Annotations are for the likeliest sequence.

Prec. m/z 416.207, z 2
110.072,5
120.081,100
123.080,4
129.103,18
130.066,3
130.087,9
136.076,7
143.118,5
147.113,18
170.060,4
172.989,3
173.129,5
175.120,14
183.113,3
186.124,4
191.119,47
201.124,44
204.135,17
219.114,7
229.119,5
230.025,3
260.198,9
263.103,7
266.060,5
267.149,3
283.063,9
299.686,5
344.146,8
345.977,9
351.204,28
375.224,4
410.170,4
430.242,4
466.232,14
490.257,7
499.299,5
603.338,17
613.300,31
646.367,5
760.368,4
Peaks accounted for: 147.11: y1, 204.14: y2, 351.20: y3, 466.23: y4, 613.30: y5, 760.37: y6, 219.11: b2, 129.10: y1-H2O, 130.09: y1-NH3, 186.12: y2-H2O, 191.12: a2, 263.10: int FD, 410.17: int FFD, 120.08: immonium F
Suggested sequence: AFFDFGK
Confidence: 0.99
Modifications: none
Chemical formula: C42H54N8O10
Matched intensity: 61%
Source protein: Mitochondrial ribonuclease P catalytic subunit (PRORP, O15091)
Residues: 284-290
Species: Homo sapiens
Measured neutral mass: 830.399 Da

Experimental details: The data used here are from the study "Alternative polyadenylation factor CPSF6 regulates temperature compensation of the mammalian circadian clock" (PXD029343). Organism(s): Homo sapiens. Cells lysed in 4% SDS, reduced/alkylated, acetone-precipitated, LysC/trypsin digested, SDB-RPS StageTip cleanup; 120-min gradient on 50-cm C18 column, nanoLC 1200 coupled to Q Exactive HF-X, data-dependent top-15, label-free quantification. Sample conditions: strain: U-2 OS; material: cells. Protease for the digest: trypsin. Fragmented by HCD.